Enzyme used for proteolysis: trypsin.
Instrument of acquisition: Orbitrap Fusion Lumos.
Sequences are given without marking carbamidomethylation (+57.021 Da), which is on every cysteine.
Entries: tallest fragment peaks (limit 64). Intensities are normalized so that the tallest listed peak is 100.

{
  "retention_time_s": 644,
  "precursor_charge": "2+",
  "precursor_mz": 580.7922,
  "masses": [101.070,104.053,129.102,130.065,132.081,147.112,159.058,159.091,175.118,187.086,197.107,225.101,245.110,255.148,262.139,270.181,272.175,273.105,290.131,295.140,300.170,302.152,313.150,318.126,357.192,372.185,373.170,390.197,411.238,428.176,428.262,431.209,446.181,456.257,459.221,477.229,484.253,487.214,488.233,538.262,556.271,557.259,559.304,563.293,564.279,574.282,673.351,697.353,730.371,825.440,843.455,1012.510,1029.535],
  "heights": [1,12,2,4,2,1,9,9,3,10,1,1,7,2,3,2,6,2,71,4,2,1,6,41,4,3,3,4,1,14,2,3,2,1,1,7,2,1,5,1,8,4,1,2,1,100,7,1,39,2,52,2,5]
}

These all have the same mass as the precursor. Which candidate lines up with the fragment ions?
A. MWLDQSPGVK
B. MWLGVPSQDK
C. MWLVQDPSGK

B, that is, MWLGVPSQDK.

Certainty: 0.99
Peak assignments:
- 101.070: imm(Q)
- 104.053: imm(M)
- 129.102: y1-H2O
- 147.112: y1
- 159.091: imm(W)
- 245.110: y2-NH3
- 262.139: y2
- 270.181: int LGV
- 272.175: int WL-CO
- 290.131: a2
- 295.140: int PSQ-H2O
- 300.170: int WL
- 313.150: int PSQ
- 318.126: b2
- 357.192: int WLG
- 372.185: y3-H2O
- 373.170: y3-NH3
- 390.197: y3
- 428.176: int PSQD
- 431.209: b3
- 456.257: int WLGV
- 459.221: y4-H2O
- 477.229: y4
- 488.233: b4
- 556.271: y5-H2O
- 557.259: y5-NH3
- 574.282: y5
- 673.351: y6
- 730.371: y7
- 825.440: y8-H2O
- 843.455: y8
- 1012.510: y9-NH3
- 1029.535: y9